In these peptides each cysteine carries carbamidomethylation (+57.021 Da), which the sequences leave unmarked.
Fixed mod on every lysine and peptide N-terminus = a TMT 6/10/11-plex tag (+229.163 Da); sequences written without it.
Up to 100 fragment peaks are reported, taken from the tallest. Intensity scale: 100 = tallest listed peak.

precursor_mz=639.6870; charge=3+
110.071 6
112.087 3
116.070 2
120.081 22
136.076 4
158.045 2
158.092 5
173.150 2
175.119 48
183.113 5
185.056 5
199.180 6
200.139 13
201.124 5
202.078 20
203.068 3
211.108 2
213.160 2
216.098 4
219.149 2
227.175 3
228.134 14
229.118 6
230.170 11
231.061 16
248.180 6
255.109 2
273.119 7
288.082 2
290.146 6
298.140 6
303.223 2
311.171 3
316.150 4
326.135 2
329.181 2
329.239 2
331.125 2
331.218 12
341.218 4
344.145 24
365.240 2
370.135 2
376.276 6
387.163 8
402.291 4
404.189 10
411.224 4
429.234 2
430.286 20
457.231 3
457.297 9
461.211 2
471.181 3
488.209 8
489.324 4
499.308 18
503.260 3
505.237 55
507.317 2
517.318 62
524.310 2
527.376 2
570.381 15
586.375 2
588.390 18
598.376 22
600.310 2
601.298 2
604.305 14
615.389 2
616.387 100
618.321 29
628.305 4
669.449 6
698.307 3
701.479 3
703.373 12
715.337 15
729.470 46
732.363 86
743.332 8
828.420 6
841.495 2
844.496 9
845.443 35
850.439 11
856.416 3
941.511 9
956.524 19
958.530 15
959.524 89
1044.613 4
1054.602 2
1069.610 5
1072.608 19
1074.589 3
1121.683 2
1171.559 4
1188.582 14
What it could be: {"TVSVLN[+0.9840]DLLNITNDR": "99%"}
Modified residues: deamidation on N6
Theoretical neutral mass: 1916.0418 Da
Precursor mass error: -1.3 ppm
Matched intensity: 79%
Order not shown by the fragments: none
What each peak is: immonium R-NH3 112.087; y1-NH3 158.092; y1 175.119; LL-CO internal 199.180; LN-CO internal 200.139; LN[+0.9840]-CO internal 201.124; N[+0.9840]D-CO internal 203.068; VL internal 213.160; TN internal 216.098; LL internal 227.175; LN internal 228.134; LN[+0.9840] internal 229.118; intact tag 230.170; N[+0.9840]D internal 231.061; y2-NH3 273.119; y2 290.146; a1 303.223; NIT-H2O internal 311.171; NIT internal 329.181; TND internal 331.125; b1 331.218; LLN internal 341.218; LN[+0.9840]D internal 344.145; y3-NH3 387.163; a2 402.291; y3 404.189; b2 430.286; LN[+0.9840]DL internal 457.231; y4-NH3 488.209; a3 489.324; b3-H2O 499.308; y4 505.237; b3 517.318; a4 588.390; b4-H2O 598.376; y5-H2O 600.310; y5-NH3 601.298; b4 616.387; y5 618.321; a5 701.479; y6-NH3 715.337; b5 729.470; y6 732.363; y7-NH3 828.420; b6 844.496; y7 845.443; b7-H2O 941.511; y8 958.530; b7 959.524; a8 1044.613; b8-H2O 1054.602; b8 1072.608; y10-NH3 1171.559; y10 1188.582

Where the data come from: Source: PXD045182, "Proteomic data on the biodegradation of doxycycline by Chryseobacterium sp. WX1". Biological source: Chryseobacterium sp. P567. Experimental condition: strain: WX1; material: cells; time: 24 h; medium: doxycycline degradation medium. Proteins were cut into peptides with trypsin. Peptides were fragmented with HCD and the spectra were recorded on Orbitrap Exploris 480.